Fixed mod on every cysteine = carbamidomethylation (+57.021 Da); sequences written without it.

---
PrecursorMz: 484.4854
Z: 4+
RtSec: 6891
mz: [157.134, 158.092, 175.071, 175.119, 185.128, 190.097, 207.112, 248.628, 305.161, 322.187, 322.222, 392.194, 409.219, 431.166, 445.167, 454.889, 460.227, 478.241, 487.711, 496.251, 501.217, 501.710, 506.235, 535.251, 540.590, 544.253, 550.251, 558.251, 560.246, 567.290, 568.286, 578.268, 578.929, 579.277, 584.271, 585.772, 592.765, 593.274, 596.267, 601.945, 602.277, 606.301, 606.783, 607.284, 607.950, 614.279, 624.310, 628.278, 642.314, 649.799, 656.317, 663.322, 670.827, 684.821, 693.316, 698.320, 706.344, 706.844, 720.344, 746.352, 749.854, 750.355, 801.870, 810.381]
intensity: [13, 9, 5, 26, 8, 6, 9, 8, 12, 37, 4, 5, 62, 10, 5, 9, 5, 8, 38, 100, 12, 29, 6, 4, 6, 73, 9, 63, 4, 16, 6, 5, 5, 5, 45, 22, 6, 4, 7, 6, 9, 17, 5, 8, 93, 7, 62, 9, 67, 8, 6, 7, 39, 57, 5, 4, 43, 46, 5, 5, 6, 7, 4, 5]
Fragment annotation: 175.119 y1 +R, 322.187 y2 +F, 409.219 y3 +S, 496.251 y4 +S, 248.628 y4++, 567.290 y5 +A, 624.310 y6 +G, 746.352 y13++, 810.381 y14++ +Q, 185.128 b2 +LA, 158.092 y1-NH3, 305.161 y2-NH3, 392.194 y3-NH3, 478.241 y4-H2O, 606.301 y6-H2O, 607.284 y6-NH3, 801.870 y14-NH3++, 157.134 a2
Best hit: LAMQEFMILPVGASSFR + a calcium ion in place of two protons (+37.947 Da) (site open) (90%)

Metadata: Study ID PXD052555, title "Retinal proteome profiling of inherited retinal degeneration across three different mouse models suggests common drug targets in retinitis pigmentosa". Derived from Mus musculus. Recorded for this sample: material: retina; genotype: wild type; health: healthy; time: postnatal day 38; setting: dark rearing to postnatal day 28, then cyclic light rearing for 9 days; sex: female. The sample was digested using trypsin. Tandem mass spectra were obtained on Q Exactive by means of HCD fragmentation.